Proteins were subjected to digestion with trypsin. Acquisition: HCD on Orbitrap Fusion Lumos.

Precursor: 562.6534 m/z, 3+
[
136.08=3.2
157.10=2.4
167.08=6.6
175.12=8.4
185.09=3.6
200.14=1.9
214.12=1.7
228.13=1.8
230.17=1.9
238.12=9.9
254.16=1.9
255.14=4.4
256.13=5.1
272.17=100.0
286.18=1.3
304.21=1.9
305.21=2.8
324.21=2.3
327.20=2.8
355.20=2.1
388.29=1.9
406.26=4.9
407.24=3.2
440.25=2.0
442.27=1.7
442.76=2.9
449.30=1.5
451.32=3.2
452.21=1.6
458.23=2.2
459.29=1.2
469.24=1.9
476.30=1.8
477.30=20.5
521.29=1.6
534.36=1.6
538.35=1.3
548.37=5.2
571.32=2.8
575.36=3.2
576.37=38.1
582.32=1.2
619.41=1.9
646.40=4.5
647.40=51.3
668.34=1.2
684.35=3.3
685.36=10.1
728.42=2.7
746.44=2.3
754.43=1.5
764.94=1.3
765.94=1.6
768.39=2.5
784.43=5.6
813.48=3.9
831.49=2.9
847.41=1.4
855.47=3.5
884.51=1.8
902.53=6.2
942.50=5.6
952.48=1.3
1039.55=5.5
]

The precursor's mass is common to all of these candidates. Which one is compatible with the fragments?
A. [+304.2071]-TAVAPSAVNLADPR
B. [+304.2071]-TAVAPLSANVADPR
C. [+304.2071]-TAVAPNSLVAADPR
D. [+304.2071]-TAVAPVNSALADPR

Choice A ([+304.2071]-TAVAPSAVNLADPR). Matched b and y ions stand at 15 for A, 9 for B, 9 for C and 10 for D.

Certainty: 0.99
What each peak is: y1 (175.12) | y2 (272.17) | y4 (458.23) | y5 (571.32) | y6 (685.36) | y7 (784.43) | y8 (855.47) | y9 (942.50) | y10 (1039.55) | b1 (406.26) | b2 (477.30) | b3 (576.37) | b4 (647.40) | b6 (831.49) | b7 (902.53) | y2-H2O (254.16) | y2-NH3 (255.14) | y6-NH3 (668.34) | b2-H2O (459.29) | b6-H2O (813.48) | b7-H2O (884.51) | a2 (449.30) | a3 (548.37) | a4 (619.41) | internal-PS-CO (157.10) | internal-PS-H2O (167.08) | internal-PS (185.09) | internal-NL-CO (200.14) | internal-VN (214.12) | internal-NL (228.13) | internal-APS-H2O (238.12) | internal-APS (256.13) | internal-VNL (327.20) | internal-VAPS (355.20) | internal-PSAVN (469.24) | internal-PSAVNL (582.32) | cleaved tag (305.21)